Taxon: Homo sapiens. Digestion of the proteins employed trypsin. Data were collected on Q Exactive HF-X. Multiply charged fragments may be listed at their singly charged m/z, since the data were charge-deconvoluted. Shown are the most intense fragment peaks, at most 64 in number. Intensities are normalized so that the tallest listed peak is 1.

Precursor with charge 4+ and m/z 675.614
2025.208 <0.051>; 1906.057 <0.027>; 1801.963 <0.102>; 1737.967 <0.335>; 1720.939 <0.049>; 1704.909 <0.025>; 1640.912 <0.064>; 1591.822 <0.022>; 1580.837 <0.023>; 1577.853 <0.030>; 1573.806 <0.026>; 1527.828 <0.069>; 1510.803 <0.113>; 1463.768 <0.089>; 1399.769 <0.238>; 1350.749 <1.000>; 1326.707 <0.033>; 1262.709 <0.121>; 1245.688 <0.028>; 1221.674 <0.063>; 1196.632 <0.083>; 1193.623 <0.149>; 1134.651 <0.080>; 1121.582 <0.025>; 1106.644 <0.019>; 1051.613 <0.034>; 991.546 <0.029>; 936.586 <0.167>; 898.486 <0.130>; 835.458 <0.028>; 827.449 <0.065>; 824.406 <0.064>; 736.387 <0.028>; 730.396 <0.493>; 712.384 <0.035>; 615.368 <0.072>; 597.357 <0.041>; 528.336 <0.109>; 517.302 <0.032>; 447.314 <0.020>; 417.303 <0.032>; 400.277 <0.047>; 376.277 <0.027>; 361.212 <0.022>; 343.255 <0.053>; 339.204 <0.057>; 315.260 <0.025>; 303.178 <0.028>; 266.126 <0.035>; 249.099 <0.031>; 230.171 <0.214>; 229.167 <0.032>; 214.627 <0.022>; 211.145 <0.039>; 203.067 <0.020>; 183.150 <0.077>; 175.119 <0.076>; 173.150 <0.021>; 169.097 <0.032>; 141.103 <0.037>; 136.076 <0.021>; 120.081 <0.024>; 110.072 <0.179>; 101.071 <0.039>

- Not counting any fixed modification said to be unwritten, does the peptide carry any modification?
  Yes. On the peptide: a TMT 6/10/11-plex tag on the N-terminus, oxidation on M13 and a TMT 6/10/11-plex tag on K18.

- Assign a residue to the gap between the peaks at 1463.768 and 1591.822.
  The gap amounts to 128.054; the matching residue is glutamine (Q) at residue mass 128.059.

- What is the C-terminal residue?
  R (arginine).

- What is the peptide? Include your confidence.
  [TMT6plex]-LGQSDPAPLQHQM[Oxidation]DIYQK[TMT6plex]R (99%)

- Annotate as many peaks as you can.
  {"730.396": "b_5", "1737.967": "y_12-CH4SO", "1399.769": "y_9-CH4SO", "230.171": "intact tag", "110.072": "immonium H", "936.586": "y_5", "898.486": "b_7", "1262.709": "y_8-CH4SO", "528.336": "b_3", "1801.963": "y_12", "1463.768": "y_9", "1134.651": "y_7-CH4SO", "175.119": "y_1", "615.368": "b_4", "1527.828": "y_10-CH4SO", "827.449": "b_6", "1640.912": "y_11-CH4SO", "339.204": "PLQ internal", "343.255": "b_1", "400.277": "b_2", "597.357": "b_4-H2O", "101.071": "immonium Q", "712.384": "b_5-H2O", "1051.613": "y_6", "1326.707": "y_8", "517.302": "y_6-H2O++", "1906.057": "y_14-CH4SO", "1573.806": "y_10-H2O", "315.260": "a_1", "1704.909": "y_11", "1591.822": "y_10", "136.076": "immonium Y"}

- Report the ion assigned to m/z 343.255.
  m/z 343.255 is labelled b_1, which refers to the first residue (L), charge 1+.